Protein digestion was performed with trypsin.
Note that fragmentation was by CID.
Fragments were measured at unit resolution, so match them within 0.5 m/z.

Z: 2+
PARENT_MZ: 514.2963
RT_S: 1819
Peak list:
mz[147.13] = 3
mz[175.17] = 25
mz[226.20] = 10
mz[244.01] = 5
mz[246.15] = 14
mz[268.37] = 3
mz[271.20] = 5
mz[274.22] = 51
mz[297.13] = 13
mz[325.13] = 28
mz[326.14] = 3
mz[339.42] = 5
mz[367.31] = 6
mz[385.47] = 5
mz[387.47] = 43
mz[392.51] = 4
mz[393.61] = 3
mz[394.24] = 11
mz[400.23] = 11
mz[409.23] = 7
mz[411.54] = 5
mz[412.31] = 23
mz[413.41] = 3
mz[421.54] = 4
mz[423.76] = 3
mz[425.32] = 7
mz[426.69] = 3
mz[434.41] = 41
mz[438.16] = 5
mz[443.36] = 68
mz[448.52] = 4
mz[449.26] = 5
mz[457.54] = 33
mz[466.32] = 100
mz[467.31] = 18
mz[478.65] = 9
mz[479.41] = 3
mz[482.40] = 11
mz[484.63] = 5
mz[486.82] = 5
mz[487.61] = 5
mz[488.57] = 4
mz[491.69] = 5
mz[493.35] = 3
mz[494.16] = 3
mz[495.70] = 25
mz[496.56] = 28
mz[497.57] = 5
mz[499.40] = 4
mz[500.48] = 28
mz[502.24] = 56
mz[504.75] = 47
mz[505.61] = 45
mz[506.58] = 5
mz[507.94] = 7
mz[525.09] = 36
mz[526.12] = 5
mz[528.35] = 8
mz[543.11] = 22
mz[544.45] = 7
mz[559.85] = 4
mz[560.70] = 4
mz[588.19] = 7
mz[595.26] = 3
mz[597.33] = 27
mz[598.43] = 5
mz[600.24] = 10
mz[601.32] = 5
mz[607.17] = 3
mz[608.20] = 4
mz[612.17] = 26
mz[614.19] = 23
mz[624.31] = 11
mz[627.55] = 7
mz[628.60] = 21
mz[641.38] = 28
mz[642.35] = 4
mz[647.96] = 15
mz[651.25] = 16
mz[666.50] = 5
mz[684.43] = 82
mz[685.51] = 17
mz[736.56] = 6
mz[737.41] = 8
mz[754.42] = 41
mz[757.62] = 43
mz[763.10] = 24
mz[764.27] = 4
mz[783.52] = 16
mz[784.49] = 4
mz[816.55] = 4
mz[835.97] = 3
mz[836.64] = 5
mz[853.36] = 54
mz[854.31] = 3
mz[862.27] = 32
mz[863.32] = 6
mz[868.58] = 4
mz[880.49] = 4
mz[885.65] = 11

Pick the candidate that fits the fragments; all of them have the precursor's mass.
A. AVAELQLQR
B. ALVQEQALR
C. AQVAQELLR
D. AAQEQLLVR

D fits best.

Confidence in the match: secure, 99%
Peak annotations:
* 175.17 = y_1
* 271.20 = b_3
* 274.22 = y_2
* 387.47 = y_3
* 400.23 = b_4
* 443.36 = y_7 2+
* 500.48 = y_4
* 528.35 = b_5
* 624.31 = b_6-NH3
* 628.60 = y_5
* 641.38 = b_6
* 642.35 = b_6 M+1
* 737.41 = b_7-NH3
* 754.42 = b_7
* 757.62 = y_6
* 853.36 = b_8
* 854.31 = b_8 M+1
* 868.58 = y_7-NH3
* 885.65 = y_7